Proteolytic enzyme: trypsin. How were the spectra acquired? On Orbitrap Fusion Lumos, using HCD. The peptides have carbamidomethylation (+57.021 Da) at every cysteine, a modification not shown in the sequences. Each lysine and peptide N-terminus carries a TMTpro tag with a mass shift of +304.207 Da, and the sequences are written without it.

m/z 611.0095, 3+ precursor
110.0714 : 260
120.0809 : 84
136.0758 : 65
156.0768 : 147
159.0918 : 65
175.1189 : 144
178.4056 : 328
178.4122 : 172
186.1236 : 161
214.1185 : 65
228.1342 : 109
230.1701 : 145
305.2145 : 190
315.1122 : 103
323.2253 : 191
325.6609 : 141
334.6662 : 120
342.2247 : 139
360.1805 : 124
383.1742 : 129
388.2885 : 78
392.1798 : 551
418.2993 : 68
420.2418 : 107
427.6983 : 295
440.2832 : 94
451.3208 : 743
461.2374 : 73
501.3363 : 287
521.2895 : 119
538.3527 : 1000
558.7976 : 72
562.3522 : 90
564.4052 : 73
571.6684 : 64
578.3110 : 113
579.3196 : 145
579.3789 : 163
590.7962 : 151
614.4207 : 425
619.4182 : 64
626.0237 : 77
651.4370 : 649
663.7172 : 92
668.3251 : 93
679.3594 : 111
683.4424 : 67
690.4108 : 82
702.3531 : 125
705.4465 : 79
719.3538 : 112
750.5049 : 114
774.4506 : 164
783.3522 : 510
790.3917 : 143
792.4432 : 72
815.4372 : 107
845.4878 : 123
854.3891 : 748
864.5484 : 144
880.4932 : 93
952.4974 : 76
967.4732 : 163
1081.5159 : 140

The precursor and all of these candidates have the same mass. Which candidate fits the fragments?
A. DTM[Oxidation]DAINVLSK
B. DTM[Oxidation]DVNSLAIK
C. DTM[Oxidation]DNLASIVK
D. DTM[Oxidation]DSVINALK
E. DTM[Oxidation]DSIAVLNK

A, that is, DTM[Oxidation]DAINVLSK. How many b and y ions does each candidate match? 12 for A, 6 for B, 7 for C, 6 for D and 5 for E.

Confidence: 99%
Ions assigned: 305.21 is intact tag | 420.24 is b1+ | 451.32 is y1+ | 521.29 is b2+ | 538.35 is y2+ | 651.44 is y3+ | 668.33 is b3+ | 719.35 is b4-CH4SO+ | 750.50 is y4+ | 783.35 is b4+ | 790.39 is b5-CH4SO+ | 854.39 is b5+ | 864.55 is y5+ | 967.47 is b6+ | 1081.52 is b7+